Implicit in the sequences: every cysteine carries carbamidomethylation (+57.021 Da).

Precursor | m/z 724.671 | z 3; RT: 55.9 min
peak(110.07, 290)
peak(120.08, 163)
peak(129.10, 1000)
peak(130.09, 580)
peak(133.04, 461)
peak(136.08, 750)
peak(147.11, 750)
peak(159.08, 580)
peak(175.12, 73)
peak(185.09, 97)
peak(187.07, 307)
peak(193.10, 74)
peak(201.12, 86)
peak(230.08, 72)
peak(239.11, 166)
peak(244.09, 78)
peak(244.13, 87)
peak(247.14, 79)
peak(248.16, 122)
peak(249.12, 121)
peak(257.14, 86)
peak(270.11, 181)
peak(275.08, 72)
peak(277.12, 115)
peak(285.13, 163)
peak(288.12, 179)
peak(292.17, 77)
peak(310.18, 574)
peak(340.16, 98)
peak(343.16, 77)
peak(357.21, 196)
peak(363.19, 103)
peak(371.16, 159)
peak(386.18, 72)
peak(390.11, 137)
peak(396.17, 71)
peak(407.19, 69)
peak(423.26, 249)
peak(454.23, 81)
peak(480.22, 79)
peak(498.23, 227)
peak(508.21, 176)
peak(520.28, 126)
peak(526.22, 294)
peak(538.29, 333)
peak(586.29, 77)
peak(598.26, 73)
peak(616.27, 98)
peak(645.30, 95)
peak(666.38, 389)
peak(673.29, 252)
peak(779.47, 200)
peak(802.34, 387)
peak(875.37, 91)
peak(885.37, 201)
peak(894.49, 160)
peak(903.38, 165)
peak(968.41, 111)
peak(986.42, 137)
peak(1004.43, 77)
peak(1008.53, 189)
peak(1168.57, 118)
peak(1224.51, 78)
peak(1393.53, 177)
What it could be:
1. DATTHFETTCNDIKDIYK [almost certain]
Elemental formula: C93H142N24O34S | Backbone bonds with an ion: 15 of 17 | From protein: Rab GDP dissociation inhibitor alpha (GDI1, P31150) | Residues: 405-422 | Protein's organism: Homo sapiens | Neutral mass: 2170.991 Da
Ions assigned:
110.07,immonium H
120.08,immonium F
129.10,y1-H2O
130.09,y1-NH3
133.04,immonium C(cam)
136.08,immonium Y
147.11,y1
159.08,a2
187.07,b2
230.08,int ND
239.11,int TH
244.13,int KD
249.12,int FE-CO
257.14,int HF-CO
270.11,b3-H2O
275.08,int CN
277.12,int FE
285.13,int HF
288.12,b3
292.17,y2-H2O
310.18,y2
340.16,int TTH
343.16,int NDI
357.21,int DIK
371.16,b4-H2O
386.18,int THF
390.11,int CND
423.26,y3
498.23,a5
508.21,b5-H2O
520.28,y4-H2O
526.22,b5
538.29,y4
645.30,a6
666.38,y5
673.29,b6
779.47,y6
802.34,b7
875.37,b15(2+)
885.37,b8-H2O
894.49,y7
903.38,b8
986.42,b9-H2O
1004.43,b9
1008.53,y8
1168.57,y9
1393.53,b12

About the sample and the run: Species sampled: Homo sapiens. Sample details: clinical group: histologically normal; time: adult; material: rectum; extract: basic reversed-phase peptide fractionation; method: basic reversed-phase fractionation, LTQ Orbitrap Elite; fraction: 04. Ions fragmented via HCD.